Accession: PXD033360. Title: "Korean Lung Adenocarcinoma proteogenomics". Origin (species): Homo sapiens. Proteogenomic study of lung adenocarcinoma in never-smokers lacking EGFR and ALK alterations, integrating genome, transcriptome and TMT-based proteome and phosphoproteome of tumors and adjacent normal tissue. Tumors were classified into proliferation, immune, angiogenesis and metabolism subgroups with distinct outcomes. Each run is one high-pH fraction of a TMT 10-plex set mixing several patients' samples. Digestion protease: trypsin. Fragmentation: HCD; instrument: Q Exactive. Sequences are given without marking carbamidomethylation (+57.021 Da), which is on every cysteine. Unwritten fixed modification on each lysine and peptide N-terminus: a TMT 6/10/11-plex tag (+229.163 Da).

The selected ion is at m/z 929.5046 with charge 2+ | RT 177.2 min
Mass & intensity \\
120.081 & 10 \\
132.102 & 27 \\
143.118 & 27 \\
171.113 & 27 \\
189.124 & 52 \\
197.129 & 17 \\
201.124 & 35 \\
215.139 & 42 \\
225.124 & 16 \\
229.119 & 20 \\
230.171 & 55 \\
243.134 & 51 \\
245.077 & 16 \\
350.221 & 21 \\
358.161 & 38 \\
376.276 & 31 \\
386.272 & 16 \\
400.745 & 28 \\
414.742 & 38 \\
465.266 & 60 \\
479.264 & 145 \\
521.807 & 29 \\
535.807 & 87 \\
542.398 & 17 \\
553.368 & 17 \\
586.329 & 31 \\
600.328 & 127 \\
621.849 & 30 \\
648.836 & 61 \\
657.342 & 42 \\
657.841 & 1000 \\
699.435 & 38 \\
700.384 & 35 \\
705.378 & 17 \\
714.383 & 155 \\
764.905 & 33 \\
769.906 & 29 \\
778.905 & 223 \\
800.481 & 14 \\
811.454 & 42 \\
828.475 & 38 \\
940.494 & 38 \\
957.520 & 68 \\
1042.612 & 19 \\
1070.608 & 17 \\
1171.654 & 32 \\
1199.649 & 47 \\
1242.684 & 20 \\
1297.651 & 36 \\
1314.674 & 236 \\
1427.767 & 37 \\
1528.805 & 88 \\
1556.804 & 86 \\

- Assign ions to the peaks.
  132.10: y1; 171.11: y2-H2O; 189.12: y2; 201.12: internal DL-CO; 215.14: internal LE-CO; 225.12: internal LE-H2O; 229.12: internal DL; 230.17: whole tag; 243.13: internal LE; 245.08: internal ED; 358.16: internal LED; 386.27: b1; 535.81: b7^2; 542.40: a3; 553.37: b3-NH3; 600.33: b8^2; 648.84: b9-H2O^2; 657.84: b9^2; 699.44: b4; 705.38: b10-H2O^2; 714.38: b10^2; 769.91: b11-H2O^2; 778.91: b11^2; 800.48: a5; 811.45: b5-NH3; 828.48: b5; 940.49: b6-NH3; 957.52: b6; 1042.61: a7; 1070.61: b7; 1171.65: a8; 1199.65: b8; 1297.65: b9-NH3; 1314.67: b9; 1427.77: b10; 1528.81: a11; 1556.80: b11

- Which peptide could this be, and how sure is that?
  1. RALEEELEDLELGL (0.99)

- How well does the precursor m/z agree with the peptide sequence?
  m/z calculated: 929.5040. Resulting error: +0.7 ppm.